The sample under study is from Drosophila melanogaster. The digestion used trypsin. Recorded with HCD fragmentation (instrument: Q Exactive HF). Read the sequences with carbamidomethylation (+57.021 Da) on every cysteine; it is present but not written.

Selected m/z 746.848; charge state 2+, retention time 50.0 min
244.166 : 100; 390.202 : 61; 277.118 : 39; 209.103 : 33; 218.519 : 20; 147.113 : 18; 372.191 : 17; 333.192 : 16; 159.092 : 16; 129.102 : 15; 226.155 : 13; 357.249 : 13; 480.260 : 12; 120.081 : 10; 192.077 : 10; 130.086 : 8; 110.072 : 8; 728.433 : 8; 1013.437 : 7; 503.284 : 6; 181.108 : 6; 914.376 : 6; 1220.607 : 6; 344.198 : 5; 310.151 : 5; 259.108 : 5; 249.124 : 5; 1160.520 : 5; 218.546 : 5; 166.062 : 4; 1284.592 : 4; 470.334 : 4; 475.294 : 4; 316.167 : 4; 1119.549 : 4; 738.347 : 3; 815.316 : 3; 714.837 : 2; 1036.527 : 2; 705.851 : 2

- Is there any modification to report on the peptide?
  Yes (oxidation on M4).

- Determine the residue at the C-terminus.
  K = lysine.

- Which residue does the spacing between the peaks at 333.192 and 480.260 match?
  For a gap of 147.068, the match is phenylalanine (F), with residue mass 147.068.

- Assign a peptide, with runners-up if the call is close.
  AHTM[Oxidation]NEDVVFWK [99%]

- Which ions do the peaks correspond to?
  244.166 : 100 [unassigned]; 390.202 : 61 [unassigned]; 277.118 : 39 [unassigned]; 209.103 : 33 [b2]; 218.519 : 20 [unassigned]; 147.113 : 18 [y1]; 372.191 : 17 [unassigned]; 333.192 : 16 [y2]; 159.092 : 16 [Imm-W]; 129.102 : 15 [y1-H2O]; 226.155 : 13 [unassigned]; 357.249 : 13 [unassigned]; 480.260 : 12 [y3]; 120.081 : 10 [Imm-F]; 192.077 : 10 [unassigned]; 130.086 : 8 [y1-NH3]; 110.072 : 8 [Imm-H]; 728.433 : 8 [unassigned]; 1013.437 : 7 [b9]; 503.284 : 6 [unassigned]; 181.108 : 6 [a2]; 914.376 : 6 [b8]; 1220.607 : 6 [unassigned]; 344.198 : 5 [unassigned]; 310.151 : 5 [b3]; 259.108 : 5 [unassigned]; 249.124 : 5 [unassigned]; 1160.520 : 5 [unassigned]; 218.546 : 5 [unassigned]; 166.062 : 4 [unassigned]; 1284.592 : 4 [y10]; 470.334 : 4 [unassigned]; 475.294 : 4 [unassigned]; 316.167 : 4 [y2-NH3]; 1119.549 : 4 [y9-CH4SO]; 738.347 : 3 [unassigned]; 815.316 : 3 [unassigned]; 714.837 : 2 [unassigned]; 1036.527 : 2 [unassigned]; 705.851 : 2 [unassigned]

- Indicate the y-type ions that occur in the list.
  y1, y2, y3 and y10.